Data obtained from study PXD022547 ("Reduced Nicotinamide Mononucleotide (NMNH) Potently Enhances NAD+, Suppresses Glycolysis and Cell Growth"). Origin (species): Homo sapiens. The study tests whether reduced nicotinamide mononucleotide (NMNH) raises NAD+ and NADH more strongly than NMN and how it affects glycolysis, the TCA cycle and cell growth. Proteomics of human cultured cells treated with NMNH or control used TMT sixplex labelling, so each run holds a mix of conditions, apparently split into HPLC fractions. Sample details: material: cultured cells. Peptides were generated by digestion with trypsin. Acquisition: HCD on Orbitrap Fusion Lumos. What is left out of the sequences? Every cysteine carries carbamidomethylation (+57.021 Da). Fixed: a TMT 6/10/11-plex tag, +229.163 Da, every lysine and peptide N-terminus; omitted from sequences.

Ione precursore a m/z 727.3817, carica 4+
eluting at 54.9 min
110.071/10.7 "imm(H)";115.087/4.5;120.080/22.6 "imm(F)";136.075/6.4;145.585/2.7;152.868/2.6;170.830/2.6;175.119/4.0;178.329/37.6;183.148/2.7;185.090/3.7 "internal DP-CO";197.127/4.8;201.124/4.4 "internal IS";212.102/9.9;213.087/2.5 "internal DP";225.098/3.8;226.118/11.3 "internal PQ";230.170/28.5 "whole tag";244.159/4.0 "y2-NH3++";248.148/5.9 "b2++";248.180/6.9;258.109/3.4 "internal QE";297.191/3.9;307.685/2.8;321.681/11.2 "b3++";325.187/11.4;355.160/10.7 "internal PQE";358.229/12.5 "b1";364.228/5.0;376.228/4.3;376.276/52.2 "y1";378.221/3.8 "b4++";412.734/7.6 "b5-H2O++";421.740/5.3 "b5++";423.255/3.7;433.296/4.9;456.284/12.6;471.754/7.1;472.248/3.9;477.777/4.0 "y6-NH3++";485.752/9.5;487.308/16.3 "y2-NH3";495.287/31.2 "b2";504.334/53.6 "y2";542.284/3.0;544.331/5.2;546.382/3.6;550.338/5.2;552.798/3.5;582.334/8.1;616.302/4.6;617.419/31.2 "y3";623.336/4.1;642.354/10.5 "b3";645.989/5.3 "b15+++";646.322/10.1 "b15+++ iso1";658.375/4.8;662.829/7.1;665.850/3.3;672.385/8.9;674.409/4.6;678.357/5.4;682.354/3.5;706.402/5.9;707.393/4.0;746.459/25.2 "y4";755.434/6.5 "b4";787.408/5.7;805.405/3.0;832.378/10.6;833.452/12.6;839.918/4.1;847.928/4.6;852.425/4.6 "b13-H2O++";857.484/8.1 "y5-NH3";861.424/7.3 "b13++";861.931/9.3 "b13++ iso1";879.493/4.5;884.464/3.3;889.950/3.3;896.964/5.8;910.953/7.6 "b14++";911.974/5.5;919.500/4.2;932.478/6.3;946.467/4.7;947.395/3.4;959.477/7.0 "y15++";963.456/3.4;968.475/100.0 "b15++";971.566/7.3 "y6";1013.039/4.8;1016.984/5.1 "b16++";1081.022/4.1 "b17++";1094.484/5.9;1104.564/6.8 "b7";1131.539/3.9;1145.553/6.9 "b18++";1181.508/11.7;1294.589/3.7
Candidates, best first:
- QHFISFDTDRSGTVDPQELQK: 99%
Molecular formula: C122[13C]8H202N32[15N]2O41; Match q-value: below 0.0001; Protein: Sorcin (SRI, P30626); Observed mass: 2905.498 Da; Order taken from the database: T8-T13